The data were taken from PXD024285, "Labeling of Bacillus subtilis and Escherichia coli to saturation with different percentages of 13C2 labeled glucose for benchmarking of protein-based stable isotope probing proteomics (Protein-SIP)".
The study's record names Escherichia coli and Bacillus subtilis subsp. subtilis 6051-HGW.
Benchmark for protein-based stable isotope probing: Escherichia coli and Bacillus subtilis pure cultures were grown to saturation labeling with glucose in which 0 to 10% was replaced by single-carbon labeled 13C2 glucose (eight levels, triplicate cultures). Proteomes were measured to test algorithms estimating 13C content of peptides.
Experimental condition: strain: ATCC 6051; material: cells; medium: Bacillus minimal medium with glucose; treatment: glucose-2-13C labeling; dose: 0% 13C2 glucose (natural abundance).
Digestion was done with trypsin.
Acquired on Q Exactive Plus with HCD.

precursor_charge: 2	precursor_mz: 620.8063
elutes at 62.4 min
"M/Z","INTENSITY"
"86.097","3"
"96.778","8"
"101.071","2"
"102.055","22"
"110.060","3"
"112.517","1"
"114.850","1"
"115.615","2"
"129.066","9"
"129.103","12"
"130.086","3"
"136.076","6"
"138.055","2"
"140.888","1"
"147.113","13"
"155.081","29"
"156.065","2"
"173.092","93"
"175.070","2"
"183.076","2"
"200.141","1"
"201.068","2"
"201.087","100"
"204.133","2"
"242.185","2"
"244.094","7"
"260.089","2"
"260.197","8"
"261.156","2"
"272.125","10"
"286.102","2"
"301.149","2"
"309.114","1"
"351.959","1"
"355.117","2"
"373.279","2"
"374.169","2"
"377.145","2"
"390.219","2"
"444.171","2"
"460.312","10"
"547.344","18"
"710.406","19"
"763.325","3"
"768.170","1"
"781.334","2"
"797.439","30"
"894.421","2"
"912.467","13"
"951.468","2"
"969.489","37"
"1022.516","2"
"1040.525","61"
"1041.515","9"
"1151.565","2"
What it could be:
1. AEAGDSYSSILK (secure)
Formula: C53H85N13O21
Bonds covered: 10 of 11
From protein: Amidase enhancer (lytB, Q02113)
Residues: 683-694
Observed mass: 1239.598 Da
Order not shown by the fragments: A1-E2
Peak annotations: 86.097 Imm-L/I | 101.071 int(AG-28) | 102.055 Imm-E | 129.066 int(AG) | 129.103 y1-18 | 130.086 y1-17 | 136.076 Imm-Y | 147.113 y1 | 173.092 a2 | 175.070 int(SS) | 183.076 b2-18 | 201.087 b2 | 242.185 y2-18 | 244.094 int(AGD) | 260.089 int(GDS) | 260.197 y2 | 272.125 b3 | 373.279 y3 | 390.219 y7-18^2+ | 444.171 b5 | 460.312 y4 | 547.344 y5 | 710.406 y6 | 797.439 y7 | 912.467 y8 | 969.489 y9 | 1022.516 y10-18 | 1040.525 y10 | 1151.565 y11-18